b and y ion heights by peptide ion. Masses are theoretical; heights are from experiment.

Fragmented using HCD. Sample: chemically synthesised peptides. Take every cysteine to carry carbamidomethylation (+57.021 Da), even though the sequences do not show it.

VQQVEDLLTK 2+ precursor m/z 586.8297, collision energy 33
m/z:147.113 height:300 ann:y1; m/z:228.134 height:999 ann:b2; m/z:248.160 height:509 ann:y2; m/z:356.193 height:270 ann:b3; m/z:361.245 height:340 ann:y3;
m/z:409.237 height:30 ann:y7^2+; m/z:455.261 height:40 ann:b4; m/z:473.266 height:20 ann:y8^2+; m/z:474.329 height:370 ann:y4; m/z:589.356 height:330 ann:y5;
m/z:718.398 height:669 ann:y6; m/z:817.467 height:699 ann:y7; m/z:945.525 height:889 ann:y8; m/z:1073.584 height:40 ann:y9

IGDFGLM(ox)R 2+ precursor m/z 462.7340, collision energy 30
m/z:171.113 height:190 ann:b2; m/z:175.119 height:60 ann:y1; m/z:286.140 height:240 ann:b3; m/z:320.168 height:30 ann:y5^2+; m/z:322.154 height:40 ann:y2;
m/z:435.238 height:40 ann:y3; m/z:492.260 height:350 ann:y4; m/z:639.328 height:340 ann:y5; m/z:754.355 height:280 ann:y6; m/z:811.377 height:999 ann:y7

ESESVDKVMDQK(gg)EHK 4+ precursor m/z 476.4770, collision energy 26
m/z:147.113 height:60 ann:y1; m/z:217.082 height:60 ann:b2; m/z:284.172 height:40 ann:y2; m/z:376.854 height:10 ann:y8^3+; m/z:392.209 height:70 ann:y5^2+;
m/z:413.214 height:10 ann:y3; m/z:419.552 height:70 ann:y9^3+; m/z:449.723 height:130 ann:y6^2+; m/z:457.894 height:340 ann:y10^3+; m/z:490.917 height:300 ann:y11^3+;
m/z:515.243 height:340 ann:y7^2+; m/z:519.928 height:999 ann:y12^3+; m/z:562.942 height:200 ann:y13^3+; m/z:564.777 height:130 ann:y8^2+; m/z:586.265 height:40 ann:b14^3+;
m/z:591.953 height:190 ann:y14^3+; m/z:628.824 height:80 ann:y9^2+; m/z:655.352 height:40 ann:y4; m/z:686.338 height:290 ann:y10^2+; m/z:735.872 height:40 ann:y11^2+;
m/z:775.347 height:20 ann:b7; m/z:779.388 height:100 ann:y12^2+; m/z:783.411 height:10 ann:y5; m/z:898.438 height:20 ann:y6; m/z:1029.478 height:10 ann:y7

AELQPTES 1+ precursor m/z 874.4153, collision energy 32
m/z:201.087 height:360 ann:b2; m/z:235.092 height:100 ann:y2; m/z:314.171 height:210 ann:b3; m/z:336.140 height:120 ann:y3; m/z:433.193 height:999 ann:y4;
m/z:442.230 height:90 ann:b4; m/z:561.251 height:40 ann:y5

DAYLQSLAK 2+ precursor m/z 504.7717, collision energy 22
m/z:147.113 height:80 ann:y1; m/z:187.071 height:500 ann:b2; m/z:218.150 height:110 ann:y2; m/z:330.208 height:20 ann:y6^2+; m/z:331.234 height:30 ann:y3;
m/z:350.135 height:539 ann:b3; m/z:411.740 height:969 ann:y7^2+; m/z:418.266 height:220 ann:y4; m/z:447.258 height:40 ann:y8^2+; m/z:463.219 height:130 ann:b4;
m/z:546.325 height:669 ann:y5; m/z:591.277 height:30 ann:b5; m/z:659.409 height:999 ann:y6; m/z:678.309 height:10 ann:b6; m/z:822.472 height:749 ann:y7;
m/z:862.430 height:20 ann:b8

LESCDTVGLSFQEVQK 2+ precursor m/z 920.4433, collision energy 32
m/z:147.113 height:80 ann:y1; m/z:243.134 height:280 ann:b2; m/z:275.171 height:110 ann:y2; m/z:330.166 height:80 ann:b3; m/z:374.240 height:160 ann:y3;
m/z:503.282 height:210 ann:y4; m/z:631.341 height:130 ann:y5; m/z:778.409 height:230 ann:y6; m/z:865.441 height:410 ann:y7; m/z:978.525 height:140 ann:y8;
m/z:1035.547 height:999 ann:y9; m/z:1134.615 height:170 ann:y10; m/z:1235.663 height:80 ann:y11; m/z:1350.690 height:130 ann:y12; m/z:1597.753 height:80 ann:y14

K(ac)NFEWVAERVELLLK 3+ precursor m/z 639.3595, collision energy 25
m/z:147.113 height:60 ann:y1; m/z:260.197 height:40 ann:y2; m/z:285.156 height:260 ann:b2; m/z:432.224 height:80 ann:b3; m/z:486.365 height:20 ann:y4;
m/z:535.832 height:80 ann:y9^2+; m/z:561.267 height:40 ann:b4; m/z:585.366 height:110 ann:y10^2+; m/z:678.406 height:290 ann:y11^2+; m/z:715.857 height:40 ann:b11^2+;
m/z:742.927 height:320 ann:y12^2+; m/z:747.346 height:10 ann:b5; m/z:772.399 height:50 ann:b12^2+; m/z:816.461 height:999 ann:y13^2+; m/z:828.941 height:40 ann:b13^2+;
m/z:846.414 height:10 ann:b6; m/z:873.483 height:460 ann:y14^2+

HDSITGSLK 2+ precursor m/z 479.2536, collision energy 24
m/z:147.113 height:340 ann:y1; m/z:253.093 height:699 ann:b2; m/z:260.197 height:90 ann:y2; m/z:340.125 height:70 ann:b3; m/z:347.229 height:40 ann:y3;
m/z:349.659 height:30 ann:b7^2+; m/z:404.250 height:70 ann:y4; m/z:453.209 height:70 ann:b4; m/z:505.298 height:140 ann:y5; m/z:554.257 height:40 ann:b5;
m/z:611.278 height:70 ann:b6; m/z:618.382 height:80 ann:y6; m/z:698.310 height:210 ann:b7; m/z:705.414 height:769 ann:y7; m/z:811.394 height:220 ann:b8;
m/z:820.441 height:999 ann:y8

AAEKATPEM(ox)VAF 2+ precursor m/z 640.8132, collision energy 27
m/z:143.081 height:70 ann:b2; m/z:166.086 height:180 ann:y1; m/z:237.123 height:270 ann:y2; m/z:272.124 height:30 ann:b3; m/z:336.192 height:30 ann:y3;
m/z:399.703 height:70 ann:b8^2+; m/z:400.219 height:50 ann:b4; m/z:471.256 height:70 ann:b5; m/z:473.221 height:999 ann:b9^2+; m/z:483.227 height:10 ann:y4;
m/z:522.755 height:270 ann:b10^2+; m/z:558.274 height:90 ann:b11^2+; m/z:572.304 height:470 ann:b6; m/z:669.357 height:10 ann:b7; m/z:709.323 height:150 ann:y6;
m/z:798.399 height:140 ann:b8; m/z:810.370 height:20 ann:y7; m/z:945.435 height:440 ann:b9; m/z:1009.502 height:10 ann:y9; m/z:1044.503 height:160 ann:b10;
m/z:1115.540 height:40 ann:b11

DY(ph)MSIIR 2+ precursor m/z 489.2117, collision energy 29
m/z:175.119 height:300 ann:y1; m/z:288.203 height:300 ann:y2; m/z:359.064 height:689 ann:b2; m/z:401.287 height:200 ann:y3; m/z:488.319 height:789 ann:y4;
m/z:490.104 height:90 ann:b3; m/z:577.136 height:50 ann:b4; m/z:619.360 height:999 ann:y5; m/z:862.389 height:70 ann:y6